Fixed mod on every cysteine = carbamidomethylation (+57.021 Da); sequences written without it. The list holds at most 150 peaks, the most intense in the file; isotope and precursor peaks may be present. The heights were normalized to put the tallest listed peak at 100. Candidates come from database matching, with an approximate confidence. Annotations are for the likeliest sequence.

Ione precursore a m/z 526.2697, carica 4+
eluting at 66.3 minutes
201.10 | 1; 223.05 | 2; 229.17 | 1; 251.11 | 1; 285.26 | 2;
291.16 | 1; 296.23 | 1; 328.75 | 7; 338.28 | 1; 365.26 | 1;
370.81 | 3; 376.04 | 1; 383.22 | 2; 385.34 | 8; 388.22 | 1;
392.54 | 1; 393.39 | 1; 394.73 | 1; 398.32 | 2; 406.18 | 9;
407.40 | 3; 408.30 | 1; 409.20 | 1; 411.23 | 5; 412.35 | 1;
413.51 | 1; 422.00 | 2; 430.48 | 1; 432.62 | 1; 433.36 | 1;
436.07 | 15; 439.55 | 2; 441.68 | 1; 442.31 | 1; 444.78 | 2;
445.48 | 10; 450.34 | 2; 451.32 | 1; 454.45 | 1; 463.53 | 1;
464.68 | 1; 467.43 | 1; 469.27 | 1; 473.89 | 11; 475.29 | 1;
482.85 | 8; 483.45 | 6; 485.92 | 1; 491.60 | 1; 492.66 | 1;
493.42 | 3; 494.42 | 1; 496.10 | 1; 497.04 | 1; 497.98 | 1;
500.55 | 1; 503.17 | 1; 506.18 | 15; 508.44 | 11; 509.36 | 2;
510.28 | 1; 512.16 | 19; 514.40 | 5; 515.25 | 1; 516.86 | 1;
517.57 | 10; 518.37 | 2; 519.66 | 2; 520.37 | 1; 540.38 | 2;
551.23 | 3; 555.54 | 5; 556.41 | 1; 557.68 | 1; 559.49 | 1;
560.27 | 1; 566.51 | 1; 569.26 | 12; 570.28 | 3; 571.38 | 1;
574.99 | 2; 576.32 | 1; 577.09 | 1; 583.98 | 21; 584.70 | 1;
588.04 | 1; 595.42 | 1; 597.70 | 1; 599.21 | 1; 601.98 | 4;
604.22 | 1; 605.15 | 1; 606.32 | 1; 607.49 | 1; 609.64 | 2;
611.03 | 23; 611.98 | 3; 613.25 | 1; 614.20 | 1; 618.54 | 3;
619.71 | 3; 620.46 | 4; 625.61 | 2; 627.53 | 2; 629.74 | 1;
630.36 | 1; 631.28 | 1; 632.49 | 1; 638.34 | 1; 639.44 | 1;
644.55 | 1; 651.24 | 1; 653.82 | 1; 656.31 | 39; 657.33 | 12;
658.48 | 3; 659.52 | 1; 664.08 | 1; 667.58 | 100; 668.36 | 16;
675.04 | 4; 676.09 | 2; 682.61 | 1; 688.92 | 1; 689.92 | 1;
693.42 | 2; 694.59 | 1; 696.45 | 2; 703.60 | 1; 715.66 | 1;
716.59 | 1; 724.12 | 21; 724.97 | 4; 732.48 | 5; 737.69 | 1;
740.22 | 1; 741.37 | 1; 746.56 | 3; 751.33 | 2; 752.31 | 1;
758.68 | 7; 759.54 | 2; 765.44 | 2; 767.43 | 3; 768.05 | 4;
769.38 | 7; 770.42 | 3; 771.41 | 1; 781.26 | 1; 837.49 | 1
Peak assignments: 406.18 y4, 569.26 y5 +Y, 656.31 y6 +S, 769.38 y7 +I, 385.34 y7^2, 611.03 b10^2, 667.58 b11^2 +I, 445.48 b11^3, 724.12 b12^2 +I, 767.43 b13^2 +S, 512.16 b13^3, 551.23 y5-H2O, 570.28 y5 iso1, 657.33 y6 iso1, 770.42 y7 iso1
Sequences that fit:
1. DLKLPEHHSYIISYN[Deamidated]GSK: 85%
Modifications: deamidation on N15 | Theoretical neutral mass: 2101.0480 Da | Bonds covered: 5 of 17 | Species: Staphylococcus aureus

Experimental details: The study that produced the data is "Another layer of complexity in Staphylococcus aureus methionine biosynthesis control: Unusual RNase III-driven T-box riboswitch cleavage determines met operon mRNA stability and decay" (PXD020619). Material from Staphylococcus aureus subsp. aureus str. Newman was analysed. Conditions of this sample: strain: Newman; material: cells; medium: chemically defined medium without methionine; treatment: methionine addition after methionine deprivation; dose: 10 mM methionine; time: 240 min after methionine addition; method: Orbitrap Elite, label-free. The peptides result from digestion with trypsin. The fragments were produced by CID. Fragments were measured at unit resolution, so match them within 0.5 m/z.